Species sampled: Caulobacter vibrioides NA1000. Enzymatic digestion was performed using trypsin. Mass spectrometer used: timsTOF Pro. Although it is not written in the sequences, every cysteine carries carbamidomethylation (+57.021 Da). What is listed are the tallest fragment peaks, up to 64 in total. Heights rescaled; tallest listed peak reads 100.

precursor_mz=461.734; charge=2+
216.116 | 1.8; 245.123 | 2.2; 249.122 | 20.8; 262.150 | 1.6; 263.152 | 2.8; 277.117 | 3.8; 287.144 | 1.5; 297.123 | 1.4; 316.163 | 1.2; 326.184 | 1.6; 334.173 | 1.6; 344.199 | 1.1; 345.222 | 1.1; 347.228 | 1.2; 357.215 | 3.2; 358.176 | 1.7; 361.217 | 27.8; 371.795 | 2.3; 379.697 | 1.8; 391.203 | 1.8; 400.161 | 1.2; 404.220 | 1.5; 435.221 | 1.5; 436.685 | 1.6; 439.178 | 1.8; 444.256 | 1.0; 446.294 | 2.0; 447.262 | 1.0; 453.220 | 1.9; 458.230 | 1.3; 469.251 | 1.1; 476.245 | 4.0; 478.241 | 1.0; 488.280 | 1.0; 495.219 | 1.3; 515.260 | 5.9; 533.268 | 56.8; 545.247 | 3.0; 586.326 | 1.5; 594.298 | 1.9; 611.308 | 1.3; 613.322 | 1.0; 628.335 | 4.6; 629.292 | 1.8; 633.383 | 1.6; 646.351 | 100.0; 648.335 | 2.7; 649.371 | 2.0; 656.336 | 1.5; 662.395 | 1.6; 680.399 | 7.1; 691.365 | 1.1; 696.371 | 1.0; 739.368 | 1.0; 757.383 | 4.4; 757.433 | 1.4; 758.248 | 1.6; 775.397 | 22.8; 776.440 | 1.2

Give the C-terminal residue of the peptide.
R (arginine).

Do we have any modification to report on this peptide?
No.

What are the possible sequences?
- FELGDVSR, firm, 99%

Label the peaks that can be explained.
y6: 646.351
y5: 533.268
y3: 361.217
y7: 775.397
a2: 249.122
y5-H2O: 515.260
y6-H2O: 628.335
y7-H2O: 757.383
y4: 476.245
b2: 277.117
y2-NH3: 245.123
precursor-NH3(2+): 453.220
y2: 262.150
y4-H2O: 458.230
y3-NH3: 344.199

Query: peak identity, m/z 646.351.
At m/z 646.351: y6, corresponding to the last 6 residues (LGDVSR), charge 1+.

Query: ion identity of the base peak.
m/z 646.351 is labelled y6, which refers to the last 6 residues (LGDVSR), charge 1+.

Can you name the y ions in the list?
y2, y3, y4, y5, y6 and y7.

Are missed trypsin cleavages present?
No.